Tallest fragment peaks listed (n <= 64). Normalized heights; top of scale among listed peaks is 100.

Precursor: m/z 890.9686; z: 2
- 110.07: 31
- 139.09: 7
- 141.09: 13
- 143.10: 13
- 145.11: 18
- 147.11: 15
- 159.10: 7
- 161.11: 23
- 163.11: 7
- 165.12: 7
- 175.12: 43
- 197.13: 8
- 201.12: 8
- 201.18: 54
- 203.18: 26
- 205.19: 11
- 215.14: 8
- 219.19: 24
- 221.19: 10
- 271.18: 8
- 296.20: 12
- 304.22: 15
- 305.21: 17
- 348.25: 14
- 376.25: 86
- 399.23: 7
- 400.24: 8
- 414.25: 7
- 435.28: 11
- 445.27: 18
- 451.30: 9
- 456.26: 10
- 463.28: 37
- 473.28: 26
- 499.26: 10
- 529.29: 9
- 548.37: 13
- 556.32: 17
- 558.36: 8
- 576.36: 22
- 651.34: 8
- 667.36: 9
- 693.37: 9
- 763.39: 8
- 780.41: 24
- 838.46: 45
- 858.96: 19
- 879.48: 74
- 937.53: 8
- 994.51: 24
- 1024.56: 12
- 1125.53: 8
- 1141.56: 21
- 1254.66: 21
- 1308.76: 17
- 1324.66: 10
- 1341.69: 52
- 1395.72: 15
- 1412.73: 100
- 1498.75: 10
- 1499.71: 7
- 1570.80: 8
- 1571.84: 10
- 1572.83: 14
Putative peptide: (+304.21)-ASLFDVSHM(+15.99)GQIR, 99%
Molecular formula: C70[13C]7H125N22[15N]O23S | Monoisotopic mass: 1779.9245 Da | Bonds covered: 8 of 12 | Order not fixed by the main ion series: F4-D5, H8-M9, G10-I12
Assignments:
- 110.07: imm(H)
- 175.12: y1
- 271.18: y2-17
- 348.25: a1
- 376.25: b1
- 399.23: y3-17
- 435.28: a2
- 445.27: b2-18
- 456.26: y4-17
- 463.28: b2
- 473.28: y4
- 548.37: a3
- 556.32: y5-64
- 558.36: b3-18
- 576.36: b3
- 693.37: y6-64
- 780.41: y7-64
- 838.46: b5
- 858.96: precursor-64^2
- 879.48: y8-64
- 937.53: b6
- 994.51: y9-64
- 1024.56: b7
- 1141.56: y10-64
- 1254.66: y11-64
- 1341.69: y12-64

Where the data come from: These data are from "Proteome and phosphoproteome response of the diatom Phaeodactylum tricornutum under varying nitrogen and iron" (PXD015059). The sample is from Phaeodactylum tricornutum. Conditions of this sample: material: cells. The proteins underwent trypsin digestion. Instrument of acquisition: LTQ Orbitrap Velos.